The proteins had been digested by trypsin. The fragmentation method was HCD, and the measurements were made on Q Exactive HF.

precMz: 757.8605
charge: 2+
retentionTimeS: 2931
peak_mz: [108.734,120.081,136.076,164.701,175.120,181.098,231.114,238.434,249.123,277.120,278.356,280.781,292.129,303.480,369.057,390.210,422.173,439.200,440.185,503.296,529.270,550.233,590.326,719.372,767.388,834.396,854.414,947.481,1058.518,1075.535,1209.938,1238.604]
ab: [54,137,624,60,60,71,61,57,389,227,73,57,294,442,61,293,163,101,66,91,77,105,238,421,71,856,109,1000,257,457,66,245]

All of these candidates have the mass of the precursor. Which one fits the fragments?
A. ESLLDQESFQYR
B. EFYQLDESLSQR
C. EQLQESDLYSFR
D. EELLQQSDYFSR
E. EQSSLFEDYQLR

Candidate B.

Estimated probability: 0.99
Peak annotations:
y1 +R: 175.12
y3 +SQ: 390.21
y4 +L: 503.30
y5 +S: 590.33
y6 +E: 719.37
y7 +D: 834.40
y8 +L: 947.48
y9 +Q: 1075.54
y10 +Y: 1238.60
b2 +EF: 277.12
b3 +Y: 440.19
y9-NH3: 1058.52
y9-H2O²⁺: 529.27
b3-H2O: 422.17
b4-H2O: 550.23
a2: 249.12
internal-YQ: 292.13
internal-FYQ: 439.20
imm F: 120.08
imm Y: 136.08